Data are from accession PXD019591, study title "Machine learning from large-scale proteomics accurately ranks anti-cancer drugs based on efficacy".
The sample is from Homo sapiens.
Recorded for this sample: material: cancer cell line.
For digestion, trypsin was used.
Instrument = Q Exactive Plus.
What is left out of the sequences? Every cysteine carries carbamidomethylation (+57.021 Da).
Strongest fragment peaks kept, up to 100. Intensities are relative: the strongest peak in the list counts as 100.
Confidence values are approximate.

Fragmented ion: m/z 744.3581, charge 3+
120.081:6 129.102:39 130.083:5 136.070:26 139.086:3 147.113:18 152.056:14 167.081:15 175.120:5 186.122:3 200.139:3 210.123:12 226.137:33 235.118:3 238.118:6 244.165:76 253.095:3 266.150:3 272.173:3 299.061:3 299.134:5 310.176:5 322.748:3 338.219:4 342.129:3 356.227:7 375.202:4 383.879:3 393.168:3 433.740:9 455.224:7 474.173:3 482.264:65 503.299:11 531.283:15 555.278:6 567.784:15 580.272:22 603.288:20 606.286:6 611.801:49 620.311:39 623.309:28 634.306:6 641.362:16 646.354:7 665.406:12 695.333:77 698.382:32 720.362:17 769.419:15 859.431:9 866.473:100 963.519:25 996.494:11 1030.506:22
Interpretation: KNLFNNQGNAS[+79.9663]PPAGPSNVPK - 0.99
Modified residues: phosphorylation on S11 | Molecular formula: C93H148N29O33P | Precursor error: -0.3 ppm | From protein: FYN-binding protein 1 (FYB1, O15117) | Residues: 36-56 | Measured neutral mass: 2230.052 Da | Residues the ladder does not order: K1-L3, N5-Q7, G8-N9, A10-S11, P16-V19
Explained peaks:
120.081,Imm-F
129.102,y1-H2O
147.113,y1
244.165,y2
266.150,internal-PPA
299.134,internal-PSN
338.219,b3-H2O
356.227,b3
375.202,internal-NLF
433.740,y9²⁺
482.264,y10²⁺
503.299,b4
634.306,b12-H3PO4²⁺
641.362,y6
698.382,y7
769.419,y8
859.431,b7
866.473,y9
963.519,y10
1030.506,b9